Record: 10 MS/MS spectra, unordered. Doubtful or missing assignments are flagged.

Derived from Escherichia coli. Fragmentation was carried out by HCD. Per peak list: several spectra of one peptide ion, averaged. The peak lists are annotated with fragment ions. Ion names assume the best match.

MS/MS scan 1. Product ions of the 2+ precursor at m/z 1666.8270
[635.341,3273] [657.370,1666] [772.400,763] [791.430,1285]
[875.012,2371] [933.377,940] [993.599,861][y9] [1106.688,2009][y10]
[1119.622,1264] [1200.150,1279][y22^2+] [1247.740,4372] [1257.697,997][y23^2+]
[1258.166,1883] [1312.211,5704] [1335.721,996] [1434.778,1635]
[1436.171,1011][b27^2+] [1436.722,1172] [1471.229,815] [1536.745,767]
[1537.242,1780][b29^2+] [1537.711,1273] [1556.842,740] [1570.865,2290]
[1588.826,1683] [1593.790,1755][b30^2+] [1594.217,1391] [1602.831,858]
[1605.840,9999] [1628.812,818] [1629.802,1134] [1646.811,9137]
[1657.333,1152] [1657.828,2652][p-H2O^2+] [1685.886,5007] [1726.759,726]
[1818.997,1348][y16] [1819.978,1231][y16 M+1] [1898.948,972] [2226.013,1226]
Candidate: VTGETN[Deamidated]TDDLSPAPDAWSRPDIPLHALAMLK
ID confidence: 0.90
Runners-up: n/a
Source protein: Aconitate hydratase B (acnB, P36683) | Residues: 173-203

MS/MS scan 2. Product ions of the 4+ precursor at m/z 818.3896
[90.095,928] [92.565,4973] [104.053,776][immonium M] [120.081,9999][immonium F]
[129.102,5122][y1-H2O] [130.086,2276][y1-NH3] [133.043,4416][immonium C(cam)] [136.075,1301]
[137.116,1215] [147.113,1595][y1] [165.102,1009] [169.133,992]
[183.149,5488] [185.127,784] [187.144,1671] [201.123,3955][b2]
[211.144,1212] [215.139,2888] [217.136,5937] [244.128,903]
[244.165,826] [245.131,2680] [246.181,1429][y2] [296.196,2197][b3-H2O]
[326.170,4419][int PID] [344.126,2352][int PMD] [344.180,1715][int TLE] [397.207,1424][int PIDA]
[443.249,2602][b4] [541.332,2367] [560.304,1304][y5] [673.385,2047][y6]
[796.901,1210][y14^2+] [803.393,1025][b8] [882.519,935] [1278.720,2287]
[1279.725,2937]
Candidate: VTLELSGCPIDADGFC[Carbamidomethyl]PMDKFDSVLNEAVK
ID confidence: 0.90
Runners-up: n/a
Source protein: Glucose-1-phosphatase (agp, P19926) | Residues: 384-413

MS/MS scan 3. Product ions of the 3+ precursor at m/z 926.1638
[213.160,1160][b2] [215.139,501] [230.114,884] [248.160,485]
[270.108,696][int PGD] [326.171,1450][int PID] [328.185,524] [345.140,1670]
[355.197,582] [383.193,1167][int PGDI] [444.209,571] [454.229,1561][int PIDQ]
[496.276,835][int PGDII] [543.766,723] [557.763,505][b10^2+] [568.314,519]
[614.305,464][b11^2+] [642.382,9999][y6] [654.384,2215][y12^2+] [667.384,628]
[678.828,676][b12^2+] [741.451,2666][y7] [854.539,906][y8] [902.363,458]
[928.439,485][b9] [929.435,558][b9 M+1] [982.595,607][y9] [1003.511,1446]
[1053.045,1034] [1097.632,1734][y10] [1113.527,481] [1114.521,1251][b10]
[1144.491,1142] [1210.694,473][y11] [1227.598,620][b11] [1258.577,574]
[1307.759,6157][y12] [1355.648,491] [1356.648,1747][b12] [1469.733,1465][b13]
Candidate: VINDKGEN[Deamidated]GWLEIPIDQLVPGDIIK
ID confidence: 0.60
Runners-up: VIN[Deamidated]DKGENGWLEIPIDQLVPGDIIK (prob. 0.40)
These differ only in where the modification sits.
Source protein: Magnesium-transporting ATPase, P-type 1 (mgtA, P0ABB8) | Residues: 162-186

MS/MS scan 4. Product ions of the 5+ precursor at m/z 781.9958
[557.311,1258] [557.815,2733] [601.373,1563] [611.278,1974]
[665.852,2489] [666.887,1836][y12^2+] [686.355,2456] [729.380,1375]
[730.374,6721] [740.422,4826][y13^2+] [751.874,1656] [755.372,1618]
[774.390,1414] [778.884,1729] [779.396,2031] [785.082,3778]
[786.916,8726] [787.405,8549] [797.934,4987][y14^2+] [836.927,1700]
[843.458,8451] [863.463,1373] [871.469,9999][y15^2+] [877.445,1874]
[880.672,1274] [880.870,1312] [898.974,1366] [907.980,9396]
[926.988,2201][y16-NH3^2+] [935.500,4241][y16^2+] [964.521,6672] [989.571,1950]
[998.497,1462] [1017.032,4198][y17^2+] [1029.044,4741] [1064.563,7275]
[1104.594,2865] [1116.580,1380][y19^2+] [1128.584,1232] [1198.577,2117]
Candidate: VGSLGWAN[Deamidated]KAQN[Deamidated]FEAVAQYQFDFGLRPSLAYLQSK
ID confidence: 0.60
Runners-up: other (prob. 0.40)

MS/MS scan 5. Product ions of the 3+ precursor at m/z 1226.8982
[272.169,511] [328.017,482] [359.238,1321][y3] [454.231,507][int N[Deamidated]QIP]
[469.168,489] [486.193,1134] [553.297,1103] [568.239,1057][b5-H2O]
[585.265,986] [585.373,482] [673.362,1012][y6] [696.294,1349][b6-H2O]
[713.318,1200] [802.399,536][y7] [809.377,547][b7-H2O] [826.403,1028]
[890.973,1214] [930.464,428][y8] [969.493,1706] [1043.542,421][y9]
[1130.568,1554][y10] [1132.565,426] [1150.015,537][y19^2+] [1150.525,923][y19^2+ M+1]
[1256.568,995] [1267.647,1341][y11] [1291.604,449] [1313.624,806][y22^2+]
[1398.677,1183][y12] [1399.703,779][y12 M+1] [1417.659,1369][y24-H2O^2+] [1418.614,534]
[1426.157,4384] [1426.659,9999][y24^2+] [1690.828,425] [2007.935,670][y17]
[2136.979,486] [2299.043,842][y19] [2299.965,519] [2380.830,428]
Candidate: VQDQN[Deamidated]QIPELN[Deamidated]VYQC[Carbamidomethyl]GTYQMHSLQEAQDIAR
ID confidence: 0.80
Runners-up: other (prob. 0.20)

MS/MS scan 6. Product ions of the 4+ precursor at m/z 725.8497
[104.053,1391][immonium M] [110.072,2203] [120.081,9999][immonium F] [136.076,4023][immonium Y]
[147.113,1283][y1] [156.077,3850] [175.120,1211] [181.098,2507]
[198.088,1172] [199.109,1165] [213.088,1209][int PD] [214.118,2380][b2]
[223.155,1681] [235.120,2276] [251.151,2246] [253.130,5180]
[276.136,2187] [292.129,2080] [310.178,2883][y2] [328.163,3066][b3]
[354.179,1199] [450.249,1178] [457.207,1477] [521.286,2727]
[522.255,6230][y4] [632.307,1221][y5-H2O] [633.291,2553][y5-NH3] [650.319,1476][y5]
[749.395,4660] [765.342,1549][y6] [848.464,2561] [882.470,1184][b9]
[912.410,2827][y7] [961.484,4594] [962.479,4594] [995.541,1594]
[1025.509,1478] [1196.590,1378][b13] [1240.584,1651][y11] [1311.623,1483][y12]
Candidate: VNNIGEIAAAGADM[Oxidation]FVAGSAIFDQPDYK
ID confidence: 0.90
Runners-up: n/a
Source protein: Ribulose-phosphate 3-epimerase (rpe, P0AG07) | Residues: 182-209

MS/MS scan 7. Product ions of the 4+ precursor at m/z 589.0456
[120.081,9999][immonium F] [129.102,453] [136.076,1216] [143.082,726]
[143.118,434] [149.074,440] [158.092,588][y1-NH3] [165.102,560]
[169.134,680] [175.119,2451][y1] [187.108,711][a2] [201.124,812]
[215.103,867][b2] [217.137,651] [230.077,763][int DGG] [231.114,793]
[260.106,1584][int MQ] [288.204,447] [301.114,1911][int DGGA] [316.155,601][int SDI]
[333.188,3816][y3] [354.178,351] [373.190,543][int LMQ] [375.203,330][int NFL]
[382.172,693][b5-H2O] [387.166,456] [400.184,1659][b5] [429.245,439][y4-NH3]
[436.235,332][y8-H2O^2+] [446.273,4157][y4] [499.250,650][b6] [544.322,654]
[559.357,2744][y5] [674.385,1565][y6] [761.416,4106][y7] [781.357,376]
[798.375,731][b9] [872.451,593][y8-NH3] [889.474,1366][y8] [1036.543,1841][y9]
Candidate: VDGGAVANNFLMQFQSDILGTR
ID confidence: 0.99
Runners-up: n/a
Source protein: Glycerol kinase (glpK, P0A6F3) | Residues: 409-430

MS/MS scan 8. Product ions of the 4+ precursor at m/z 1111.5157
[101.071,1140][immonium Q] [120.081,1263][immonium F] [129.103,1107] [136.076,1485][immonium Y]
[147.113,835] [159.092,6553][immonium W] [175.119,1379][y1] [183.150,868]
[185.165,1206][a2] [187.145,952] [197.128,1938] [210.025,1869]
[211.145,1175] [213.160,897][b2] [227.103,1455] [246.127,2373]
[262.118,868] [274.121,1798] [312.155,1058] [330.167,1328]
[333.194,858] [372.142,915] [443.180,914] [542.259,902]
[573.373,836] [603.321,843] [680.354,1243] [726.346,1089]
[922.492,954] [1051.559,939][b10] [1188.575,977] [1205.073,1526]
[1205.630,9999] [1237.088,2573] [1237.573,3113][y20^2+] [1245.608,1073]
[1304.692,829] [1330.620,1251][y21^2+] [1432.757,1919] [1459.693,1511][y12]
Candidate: VLPDNTQAVIDESSWQWPEVFN[Deamidated]WLQTAGNVEHHEM[Oxidation]YR
ID confidence: 0.40
Runners-up: VLPDNTQAVIDESSWQWPEVFNWLQTAGN[Deamidated]VEHHEM[Oxidation]YR (prob. 0.15); VLPDN[Deamidated]TQAVIDESSWQWPEVFNWLQTAGNVEHHEM[Oxidation]YR (prob. 0.05); other (prob. 0.40)
These differ only in where the modification sits.

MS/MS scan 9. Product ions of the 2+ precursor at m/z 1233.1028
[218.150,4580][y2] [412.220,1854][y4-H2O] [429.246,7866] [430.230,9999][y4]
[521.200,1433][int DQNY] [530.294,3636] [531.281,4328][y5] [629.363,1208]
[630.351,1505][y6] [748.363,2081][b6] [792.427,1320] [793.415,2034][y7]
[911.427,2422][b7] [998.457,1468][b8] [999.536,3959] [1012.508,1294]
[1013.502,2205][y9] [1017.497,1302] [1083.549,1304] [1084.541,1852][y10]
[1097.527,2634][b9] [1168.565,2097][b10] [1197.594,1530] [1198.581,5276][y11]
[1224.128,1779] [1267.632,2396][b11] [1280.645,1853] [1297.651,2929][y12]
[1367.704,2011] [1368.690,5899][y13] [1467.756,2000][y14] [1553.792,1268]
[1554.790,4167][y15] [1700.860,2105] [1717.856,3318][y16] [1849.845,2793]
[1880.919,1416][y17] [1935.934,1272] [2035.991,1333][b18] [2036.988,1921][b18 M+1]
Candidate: VKDQNYYSVAVNAGYYVTPN[Deamidated]AK
ID confidence: 0.65
Runners-up: VKDQNYYSVAVN[Deamidated]AGYYVTPNAK (prob. 0.35)
These differ only in where the modification sits.
Source protein: Protease 7 (ompT, P09169) | Residues: 245-266

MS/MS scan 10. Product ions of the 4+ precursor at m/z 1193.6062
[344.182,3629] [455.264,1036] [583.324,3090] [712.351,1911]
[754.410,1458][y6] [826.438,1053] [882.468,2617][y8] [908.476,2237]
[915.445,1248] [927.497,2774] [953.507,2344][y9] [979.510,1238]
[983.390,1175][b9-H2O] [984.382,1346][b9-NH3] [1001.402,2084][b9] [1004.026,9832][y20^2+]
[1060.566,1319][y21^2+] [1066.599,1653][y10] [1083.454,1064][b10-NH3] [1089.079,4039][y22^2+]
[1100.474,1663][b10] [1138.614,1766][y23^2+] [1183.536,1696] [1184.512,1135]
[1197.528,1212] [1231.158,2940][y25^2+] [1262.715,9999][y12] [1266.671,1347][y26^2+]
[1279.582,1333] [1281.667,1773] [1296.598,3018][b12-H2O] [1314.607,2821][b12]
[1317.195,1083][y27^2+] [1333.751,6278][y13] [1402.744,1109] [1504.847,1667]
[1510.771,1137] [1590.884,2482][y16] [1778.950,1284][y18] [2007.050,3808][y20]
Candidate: VSFSYDGNMVTLPVEISEGLTAGQVGLPMGMSGIAPVLAGAHLEDLK
ID confidence: 0.90
Runners-up: n/a